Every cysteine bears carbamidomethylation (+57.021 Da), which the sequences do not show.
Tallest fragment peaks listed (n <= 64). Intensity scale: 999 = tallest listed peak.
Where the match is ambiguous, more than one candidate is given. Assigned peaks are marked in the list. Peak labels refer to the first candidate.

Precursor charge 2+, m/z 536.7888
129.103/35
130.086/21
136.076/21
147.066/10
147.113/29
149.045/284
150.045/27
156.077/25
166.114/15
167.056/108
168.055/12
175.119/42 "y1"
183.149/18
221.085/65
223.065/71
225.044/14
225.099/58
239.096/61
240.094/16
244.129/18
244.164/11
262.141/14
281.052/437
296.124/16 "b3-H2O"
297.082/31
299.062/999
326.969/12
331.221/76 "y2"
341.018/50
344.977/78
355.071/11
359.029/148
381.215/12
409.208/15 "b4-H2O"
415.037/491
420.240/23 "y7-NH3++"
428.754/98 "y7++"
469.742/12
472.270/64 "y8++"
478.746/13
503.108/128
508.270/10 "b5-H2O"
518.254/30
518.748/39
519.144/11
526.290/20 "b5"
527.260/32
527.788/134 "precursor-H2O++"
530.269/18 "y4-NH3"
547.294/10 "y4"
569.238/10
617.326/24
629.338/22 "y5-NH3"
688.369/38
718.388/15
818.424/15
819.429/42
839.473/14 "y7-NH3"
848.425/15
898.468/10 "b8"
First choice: ESPIVTDRR (0.90)
Mods: none
Mass error: -3.9 ppm
Intensity explained: 14%
Bonds covered: 5 of 8
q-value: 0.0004
Order taken from the database: P3-V5, T6-D7

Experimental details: Enzymatic digestion was performed using trypsin. Fragmentation was carried out by HCD, with LTQ Orbitrap Elite as the instrument.